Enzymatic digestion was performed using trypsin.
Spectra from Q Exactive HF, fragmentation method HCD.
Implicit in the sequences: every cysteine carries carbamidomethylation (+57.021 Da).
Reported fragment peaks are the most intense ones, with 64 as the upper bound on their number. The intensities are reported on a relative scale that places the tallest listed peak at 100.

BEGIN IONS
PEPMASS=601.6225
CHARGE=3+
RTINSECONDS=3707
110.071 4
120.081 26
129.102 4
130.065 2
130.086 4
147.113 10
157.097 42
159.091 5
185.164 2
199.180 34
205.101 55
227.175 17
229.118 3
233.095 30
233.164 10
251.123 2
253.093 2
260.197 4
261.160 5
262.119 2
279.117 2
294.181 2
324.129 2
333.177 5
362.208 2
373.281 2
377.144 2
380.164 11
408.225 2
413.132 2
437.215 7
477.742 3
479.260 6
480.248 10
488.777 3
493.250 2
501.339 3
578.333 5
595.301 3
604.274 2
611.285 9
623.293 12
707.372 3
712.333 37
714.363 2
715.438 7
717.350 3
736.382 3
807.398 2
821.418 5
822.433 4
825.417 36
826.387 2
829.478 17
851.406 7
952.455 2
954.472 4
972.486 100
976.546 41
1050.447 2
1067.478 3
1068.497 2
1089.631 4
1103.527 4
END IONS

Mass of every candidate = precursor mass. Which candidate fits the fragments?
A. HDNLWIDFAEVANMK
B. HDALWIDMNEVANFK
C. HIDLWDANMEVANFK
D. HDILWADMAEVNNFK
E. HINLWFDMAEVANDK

HDALWIDMNEVANFK, candidate B. How many b and y ions does each candidate match? 2 for A, 15 for B, 9 for C, 11 for D and 1 for E.

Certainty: 0.99
Assignments: imm H = 110.071, imm F = 120.081, y1-H2O+ = 129.102, y1-NH3+ = 130.086, y1+ = 147.113, imm W = 159.091, b2+ = 253.093, y2+ = 294.181, b3+ = 324.129, y3+ = 408.225, b4+ = 437.215, y4+ = 479.260, y5+ = 578.333, a5+ = 595.301, b5+ = 623.293, y6+ = 707.372, b6+ = 736.382, y7+ = 821.418, b7+ = 851.406, y8+ = 952.455, y9-NH3+ = 1050.447, y9+ = 1067.478